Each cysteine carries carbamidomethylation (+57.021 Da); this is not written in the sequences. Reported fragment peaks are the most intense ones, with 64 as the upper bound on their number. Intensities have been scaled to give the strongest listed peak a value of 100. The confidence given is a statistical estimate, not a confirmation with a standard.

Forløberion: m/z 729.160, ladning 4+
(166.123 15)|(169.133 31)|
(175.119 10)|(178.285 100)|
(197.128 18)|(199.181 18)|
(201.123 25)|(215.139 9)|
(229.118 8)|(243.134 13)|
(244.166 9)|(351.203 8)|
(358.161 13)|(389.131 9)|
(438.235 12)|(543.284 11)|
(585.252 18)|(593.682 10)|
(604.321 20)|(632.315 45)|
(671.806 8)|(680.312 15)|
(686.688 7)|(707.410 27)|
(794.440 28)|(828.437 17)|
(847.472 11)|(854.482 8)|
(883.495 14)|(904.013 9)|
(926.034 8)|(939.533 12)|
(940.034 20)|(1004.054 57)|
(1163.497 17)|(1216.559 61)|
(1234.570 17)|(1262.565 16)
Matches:
- VADLFEARRPKEPAILAEISGIVSFGK: fairly high, 90%
Modified residues: none; Intensity explained: 25%; Bonds covered: 8 of 26; Precursor neutral mass: 2912.611 Da; Stretches of unproven order: V1-I15, G21-V23, F25-K27
Peaks accounted for: 351.20 (y3), 438.24 (y4), 707.41 (y7), 794.44 (y8), 847.47 (b15++), 904.01 (b16++), 939.53 (b17++), 940.03 (b17++ isotope), 1004.05 (b18++)

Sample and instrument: The origin of the sample is Escherichia coli. Recorded for this sample: run type: fraction series; strain: K12; material: affinity pull-down eluate from cell lysate; genotype: SPA-tagged yacL; treatment: anti-FLAG pull-down, bait YacL; extract: sulfo-SDA crosslinked tryptic peptides, peptide size exclusion fraction; fraction: SEC fraction 06. Cleavage enzyme: trypsin. Mass spectrometer: Orbitrap Fusion Lumos.